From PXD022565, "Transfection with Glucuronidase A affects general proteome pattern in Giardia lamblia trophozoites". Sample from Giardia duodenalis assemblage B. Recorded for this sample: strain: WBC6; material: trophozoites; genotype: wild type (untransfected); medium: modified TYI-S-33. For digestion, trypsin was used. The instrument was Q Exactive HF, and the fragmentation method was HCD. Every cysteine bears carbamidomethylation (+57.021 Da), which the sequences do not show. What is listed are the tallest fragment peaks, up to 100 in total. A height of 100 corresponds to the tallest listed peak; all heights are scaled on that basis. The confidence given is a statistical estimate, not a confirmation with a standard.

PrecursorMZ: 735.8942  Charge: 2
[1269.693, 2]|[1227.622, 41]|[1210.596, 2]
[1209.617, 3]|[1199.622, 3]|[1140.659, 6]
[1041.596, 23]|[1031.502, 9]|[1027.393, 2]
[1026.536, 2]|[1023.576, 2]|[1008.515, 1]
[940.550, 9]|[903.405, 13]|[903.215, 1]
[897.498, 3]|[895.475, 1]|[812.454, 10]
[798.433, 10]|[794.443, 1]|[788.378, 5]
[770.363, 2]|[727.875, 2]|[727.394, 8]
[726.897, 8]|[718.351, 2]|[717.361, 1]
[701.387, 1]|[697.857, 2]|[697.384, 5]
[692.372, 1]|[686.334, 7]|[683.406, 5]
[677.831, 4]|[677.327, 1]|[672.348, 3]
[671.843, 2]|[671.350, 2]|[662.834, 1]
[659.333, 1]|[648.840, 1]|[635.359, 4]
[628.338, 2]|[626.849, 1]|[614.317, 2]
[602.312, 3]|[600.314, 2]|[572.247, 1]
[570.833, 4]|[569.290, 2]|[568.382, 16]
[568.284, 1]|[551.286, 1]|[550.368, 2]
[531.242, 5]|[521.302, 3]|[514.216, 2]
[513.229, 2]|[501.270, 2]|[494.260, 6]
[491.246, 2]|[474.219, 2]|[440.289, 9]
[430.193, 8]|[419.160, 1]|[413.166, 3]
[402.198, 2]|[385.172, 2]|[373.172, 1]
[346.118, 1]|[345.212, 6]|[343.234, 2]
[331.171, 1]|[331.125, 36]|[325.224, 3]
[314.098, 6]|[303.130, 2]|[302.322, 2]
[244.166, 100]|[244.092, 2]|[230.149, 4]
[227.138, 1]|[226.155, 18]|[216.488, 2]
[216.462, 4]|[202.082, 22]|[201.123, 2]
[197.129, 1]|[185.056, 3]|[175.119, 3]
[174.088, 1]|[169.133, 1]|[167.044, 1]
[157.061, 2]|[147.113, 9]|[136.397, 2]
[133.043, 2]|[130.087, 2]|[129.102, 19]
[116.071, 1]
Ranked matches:
* SNEVTKEDKPVPK (99%)
Calculated mass: 1469.7726 Da | Precursor mass error: +0.9 ppm | Cleavages seen: 12 of 12 | Precursor neutral mass: 1469.774 Da | Residues whose order the peaks leave open: none
What each peak is:
129.102,y1-H2O
130.087,y1-NH3
147.113,y1
169.133,PV-CO internal
174.088,a2
185.056,b2-NH3
197.129,PV internal
201.123,VT internal
202.082,b2
226.155,y2-H2O
227.138,y2-NH3
230.149,TK internal
244.092,NE internal
244.166,y2
303.130,a3
314.098,b3-NH3
325.224,y3-H2O
331.125,b3
343.234,y3
373.172,KED internal
402.198,a4
413.166,b4-NH3
430.193,b4
440.289,y4
474.219,TKED internal
501.270,KEDK internal
513.229,b5-H2O
514.216,b5-NH3
521.302,y9++
531.242,b5
568.382,y5
570.833,y10++
614.317,b11++
626.849,y11-NH3++
635.359,y11++
659.333,b6
662.834,b12++
683.406,y6
692.372,y12++
726.897,precursor-H2O++
727.394,precursor-H2O++ 13C
770.363,b7-H2O
788.378,b7
794.443,y7-H2O
812.454,y7
903.405,b8
940.550,y8
1023.576,y9-H2O
1031.502,b9
1041.596,y9
1140.659,y10
1199.622,a11
1209.617,b11-H2O
1210.596,b11-NH3
1227.622,b11
1269.693,y11